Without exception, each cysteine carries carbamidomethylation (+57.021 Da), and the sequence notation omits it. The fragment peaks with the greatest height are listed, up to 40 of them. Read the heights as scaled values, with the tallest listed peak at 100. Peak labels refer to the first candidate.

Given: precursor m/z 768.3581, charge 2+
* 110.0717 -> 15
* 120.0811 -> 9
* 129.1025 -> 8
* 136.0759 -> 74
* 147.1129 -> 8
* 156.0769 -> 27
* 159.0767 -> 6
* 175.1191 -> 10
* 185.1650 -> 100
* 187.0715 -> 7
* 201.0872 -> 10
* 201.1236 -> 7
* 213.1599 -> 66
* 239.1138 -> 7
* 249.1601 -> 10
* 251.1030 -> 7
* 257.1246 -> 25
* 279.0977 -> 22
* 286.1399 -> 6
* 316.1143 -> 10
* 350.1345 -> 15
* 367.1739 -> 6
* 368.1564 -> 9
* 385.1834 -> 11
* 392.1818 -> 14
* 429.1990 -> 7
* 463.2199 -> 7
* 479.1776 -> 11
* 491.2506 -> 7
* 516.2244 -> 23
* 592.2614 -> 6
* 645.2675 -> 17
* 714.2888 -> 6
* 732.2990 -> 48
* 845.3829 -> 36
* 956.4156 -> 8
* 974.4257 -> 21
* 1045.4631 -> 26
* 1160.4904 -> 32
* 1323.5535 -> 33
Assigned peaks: 156.0769 -> y1, 257.1246 -> y2, 385.1834 -> y3, 516.2244 -> y4, 645.2675 -> y5, 732.2990 -> y6, 845.3829 -> y7, 974.4257 -> y8, 1045.4631 -> y9, 1160.4904 -> y10, 1323.5535 -> y11, 213.1599 -> b2, 491.2506 -> b4, 239.1138 -> y2-H2O, 367.1739 -> y3-H2O, 368.1564 -> y3-NH3, 714.2888 -> y6-H2O, 956.4156 -> y8-H2O, 185.1650 -> a2, 159.0767 -> internal DA-CO, 187.0715 -> internal DA, 201.0872 -> internal AE, 201.1236 -> internal LS, 251.1030 -> internal YD-CO, 279.0977 -> internal YD, 316.1143 -> internal DAE, 350.1345 -> internal YDA, 392.1818 -> internal LYD, 429.1990 -> internal DAEL, 463.2199 -> internal LYDA, 479.1776 -> internal YDAE, 110.0717 -> H immonium, 136.0759 -> Y immonium
Peptide: VLYDAELSQ(deam)MQTH
Confidence: near certain
Alternative assignments: none
Elemental formula: C66H102N16O24S
Matched intensity: 93%
Cleavages seen: 11 of 12
From protein: Keratin, type II cytoskeletal 4 (KRT4, P19013)
Order not shown by the fragments: V1-L2

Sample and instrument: Origin (species): Homo sapiens. Conditions of this sample: material: saliva; clinical group: healthy; fraction: 3. The experiment used HCD for fragmentation.